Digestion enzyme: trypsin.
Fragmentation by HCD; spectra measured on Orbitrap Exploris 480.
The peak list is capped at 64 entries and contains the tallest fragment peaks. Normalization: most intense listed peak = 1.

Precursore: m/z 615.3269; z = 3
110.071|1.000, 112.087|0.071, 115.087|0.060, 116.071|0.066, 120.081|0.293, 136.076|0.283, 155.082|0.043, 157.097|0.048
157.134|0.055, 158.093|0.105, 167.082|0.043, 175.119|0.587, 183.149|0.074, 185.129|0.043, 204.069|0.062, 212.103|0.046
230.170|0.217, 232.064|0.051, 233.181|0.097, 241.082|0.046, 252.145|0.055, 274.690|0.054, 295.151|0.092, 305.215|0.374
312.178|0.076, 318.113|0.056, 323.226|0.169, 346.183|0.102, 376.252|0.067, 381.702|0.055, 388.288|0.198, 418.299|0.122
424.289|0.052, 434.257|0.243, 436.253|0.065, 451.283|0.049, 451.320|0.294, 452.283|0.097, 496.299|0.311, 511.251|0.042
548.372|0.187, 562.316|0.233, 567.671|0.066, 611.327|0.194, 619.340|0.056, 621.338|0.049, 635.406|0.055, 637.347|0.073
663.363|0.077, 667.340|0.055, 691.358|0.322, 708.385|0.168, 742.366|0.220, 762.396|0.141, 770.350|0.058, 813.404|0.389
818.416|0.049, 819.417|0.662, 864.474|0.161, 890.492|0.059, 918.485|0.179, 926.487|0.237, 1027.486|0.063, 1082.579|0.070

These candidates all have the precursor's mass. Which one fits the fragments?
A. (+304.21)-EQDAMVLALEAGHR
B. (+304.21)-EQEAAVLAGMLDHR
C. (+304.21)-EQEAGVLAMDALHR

C.

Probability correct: 99%
Assignments:
110.071  immonium H
112.087  immonium R-NH3
157.097  GV internal
157.134  LA-CO internal
158.093  y1-NH3
175.119  y1
185.129  LA internal
295.151  y2-NH3
305.215  tag ion
312.178  y2
318.113  AMD internal
434.257  b1
496.299  y4
562.316  b2
611.327  y5
663.363  a3
691.358  b3
742.366  y6
762.396  b4
813.404  y7
819.417  b5
890.492  a6
918.485  b6
926.487  y8
1082.579  y10